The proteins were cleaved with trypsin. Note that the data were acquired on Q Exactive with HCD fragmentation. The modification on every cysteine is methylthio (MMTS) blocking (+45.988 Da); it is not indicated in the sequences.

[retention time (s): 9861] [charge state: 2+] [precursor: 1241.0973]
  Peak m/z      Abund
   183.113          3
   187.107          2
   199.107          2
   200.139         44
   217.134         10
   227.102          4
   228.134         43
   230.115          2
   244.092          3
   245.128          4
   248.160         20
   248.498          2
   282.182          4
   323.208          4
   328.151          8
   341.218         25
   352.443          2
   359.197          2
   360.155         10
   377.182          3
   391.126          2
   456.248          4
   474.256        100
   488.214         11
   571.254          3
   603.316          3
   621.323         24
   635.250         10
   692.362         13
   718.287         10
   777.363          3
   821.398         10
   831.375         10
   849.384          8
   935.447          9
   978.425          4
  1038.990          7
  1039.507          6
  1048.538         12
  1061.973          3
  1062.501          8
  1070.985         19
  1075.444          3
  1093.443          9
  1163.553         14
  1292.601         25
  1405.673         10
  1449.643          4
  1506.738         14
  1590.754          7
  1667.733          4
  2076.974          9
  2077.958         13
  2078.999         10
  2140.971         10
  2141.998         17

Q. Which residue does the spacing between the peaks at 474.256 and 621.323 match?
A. Between the peaks lies a gap of 147.067, matching phenylalanine (F), for which the residue mass is 147.068.

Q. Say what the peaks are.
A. 248.160 -> y2, 474.256 -> y4, 621.323 -> y5, 692.362 -> y6, 821.398 -> y7, 935.447 -> y8, 1048.538 -> y9, 1163.553 -> y10, 1292.601 -> y11, 1405.673 -> y12, 1506.738 -> y13, 2140.971 -> y18, 1070.985 -> y18++, 228.134 -> b2, 341.218 -> b3, 359.197 -> y3-H2O, 456.248 -> y4-H2O, 603.316 -> y5-H2O, 2076.974 -> y18-CH4SO, 1038.990 -> y18-CH4SO++, 323.208 -> b3-H2O, 200.139 -> a2, 199.107 -> internal PE-CO, 217.134 -> internal PF-CO, 227.102 -> internal PE, 244.092 -> internal DQ, 245.128 -> internal PF, 328.151 -> internal PET, 360.155 -> internal PFD, 391.126 -> internal DQM(ox), 488.214 -> internal PFDQ, 635.250 -> internal PFDQM(ox)

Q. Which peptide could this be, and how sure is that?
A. NLIPFDQM(ox)TIEDLNEAFPETK (near certain, 99%)

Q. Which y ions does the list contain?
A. y2, y4, y5, y6, y7, y8, y9, y10, y11, y12, y13 and y18.